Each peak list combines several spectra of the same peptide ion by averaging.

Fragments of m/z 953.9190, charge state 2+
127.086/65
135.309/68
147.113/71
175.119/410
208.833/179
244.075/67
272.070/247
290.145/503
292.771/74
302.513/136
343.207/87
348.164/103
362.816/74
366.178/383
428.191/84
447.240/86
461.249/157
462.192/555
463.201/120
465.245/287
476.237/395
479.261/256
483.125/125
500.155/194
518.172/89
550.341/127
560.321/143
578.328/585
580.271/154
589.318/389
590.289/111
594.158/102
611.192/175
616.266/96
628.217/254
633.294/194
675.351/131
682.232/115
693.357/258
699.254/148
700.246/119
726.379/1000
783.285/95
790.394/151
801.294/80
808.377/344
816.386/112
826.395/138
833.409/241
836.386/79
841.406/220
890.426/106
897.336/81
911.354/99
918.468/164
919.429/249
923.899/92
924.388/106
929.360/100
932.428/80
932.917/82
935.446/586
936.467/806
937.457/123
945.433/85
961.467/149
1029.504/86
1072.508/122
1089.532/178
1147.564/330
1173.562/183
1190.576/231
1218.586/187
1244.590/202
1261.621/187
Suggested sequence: EC(cam)NNQATQQSLK(carb)GDDR
Conf.: 99%
Mods: carbamidomethylation on C2 and carbamylation on K12
Molecular formula: C72H119N27O32S
Monoisotopic mass: 1905.8235 Da
Bonds covered: 10 of 15
Residues whose order the peaks leave open: E1-N4, S10-L11, G13-D14
Peak labels:
175.119 → y1
290.145 → y2
462.192 → y4
633.294 → y5
833.409 → y7
961.467 → y8
1089.532 → y9
1190.576 → y10
1261.621 → y11
518.172 → b4
616.266 → y5-NH3
816.386 → y7-NH3
1072.508 → y9-NH3
1173.562 → y10-NH3
1244.590 → y11-NH3
272.070 → b2-H2O
500.155 → b4-H2O
628.217 → b5-H2O
699.254 → b6-H2O
801.294 → b7-NH3
428.191 → int(NNQA)
463.201 → y4 13C
700.246 → b6-H2O 13C

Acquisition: The sample was obtained from Escherichia coli. For these spectra the fragmentation method was HCD.